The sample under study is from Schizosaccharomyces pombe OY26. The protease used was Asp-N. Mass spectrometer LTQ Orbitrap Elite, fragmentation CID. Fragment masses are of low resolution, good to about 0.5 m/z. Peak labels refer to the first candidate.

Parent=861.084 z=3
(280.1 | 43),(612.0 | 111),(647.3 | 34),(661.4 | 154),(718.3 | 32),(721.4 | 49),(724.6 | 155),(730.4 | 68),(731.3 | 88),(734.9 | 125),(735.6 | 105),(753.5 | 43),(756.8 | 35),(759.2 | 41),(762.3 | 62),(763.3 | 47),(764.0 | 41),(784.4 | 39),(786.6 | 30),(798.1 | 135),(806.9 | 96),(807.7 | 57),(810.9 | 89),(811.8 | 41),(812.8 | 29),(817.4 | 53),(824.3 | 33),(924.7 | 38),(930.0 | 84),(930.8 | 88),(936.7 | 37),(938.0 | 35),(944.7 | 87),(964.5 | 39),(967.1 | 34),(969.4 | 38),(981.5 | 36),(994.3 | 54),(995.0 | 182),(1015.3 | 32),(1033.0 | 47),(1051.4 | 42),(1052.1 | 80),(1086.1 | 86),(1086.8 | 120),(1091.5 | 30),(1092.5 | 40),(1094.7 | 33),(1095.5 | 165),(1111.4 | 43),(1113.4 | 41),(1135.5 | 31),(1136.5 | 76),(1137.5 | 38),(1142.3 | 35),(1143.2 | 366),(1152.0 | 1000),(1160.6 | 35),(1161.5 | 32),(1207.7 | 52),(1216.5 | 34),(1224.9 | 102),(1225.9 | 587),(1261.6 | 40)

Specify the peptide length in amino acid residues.
Its length is 24 residues.

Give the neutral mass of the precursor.
2580.230 Da; that is (m/z − 1.00728) times 3.

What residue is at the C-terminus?
Asparagine, symbol N.

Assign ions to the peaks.
280.1,y2+ +FN
969.4,y8+
1113.4,y10+ +GS
612.0,b12++
661.4,b13++ +V
734.9,b14++ +F
806.9,b16++ +GS
930.0,b18++ +VF
995.0,b19++ +E
1051.4,b20++ +N
1152.0,b22++ +SL
798.1,b16-H2O++
1086.1,b21-H2O++
1095.5,y10-H2O+ or b21++
1224.9,b23++ or y23-H2O++

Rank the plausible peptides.
DLRIGDHVSGGDVFGSVFENSLFN
Reliability: firm

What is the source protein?
V-type proton ATPase catalytic subunit A (vma1, P31406), residues 147 to 170.